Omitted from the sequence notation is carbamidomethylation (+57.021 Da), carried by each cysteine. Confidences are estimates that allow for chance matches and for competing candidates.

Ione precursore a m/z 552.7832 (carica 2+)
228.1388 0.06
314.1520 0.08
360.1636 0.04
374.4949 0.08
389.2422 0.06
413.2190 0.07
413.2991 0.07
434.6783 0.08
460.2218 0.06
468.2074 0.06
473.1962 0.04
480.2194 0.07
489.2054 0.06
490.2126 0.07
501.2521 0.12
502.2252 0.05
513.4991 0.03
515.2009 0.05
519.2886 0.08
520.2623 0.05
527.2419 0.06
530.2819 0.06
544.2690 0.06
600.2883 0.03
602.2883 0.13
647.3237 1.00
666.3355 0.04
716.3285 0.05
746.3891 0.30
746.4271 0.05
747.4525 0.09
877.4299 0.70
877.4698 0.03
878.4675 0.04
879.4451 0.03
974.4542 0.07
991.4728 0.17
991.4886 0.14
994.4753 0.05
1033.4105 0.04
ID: INMVEELEK
Probability correct: 99%
Molecular formula: C47H81N11O17S | Calculated monoisotopic mass: 1103.5533 Da | Share of listed intensity explained: 59% | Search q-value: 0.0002 | From protein: Lysine--tRNA ligase (KARS1, Q15046) | Protein positions: 394-402 | Organism: Homo sapiens | Residues the ladder does not order: L7-K9
Peaks accounted for:
* 228.1388 = b2
* 389.2422 = y3
* 501.2521 = y4-NH3
* 544.2690 = precursor-NH3++
* 647.3237 = y5
* 716.3285 = b6
* 746.3891 = y6
* 877.4299 = y7
* 974.4542 = y8-NH3
* 991.4728 = y8

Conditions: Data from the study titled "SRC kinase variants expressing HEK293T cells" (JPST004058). organism=Homo sapiens. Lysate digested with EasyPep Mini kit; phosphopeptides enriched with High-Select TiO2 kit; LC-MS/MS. The sample: strain: HEK293T; material: cell lysate; extract: TiO2 phosphopeptide enrichment. Digestion of the proteins employed trypsin.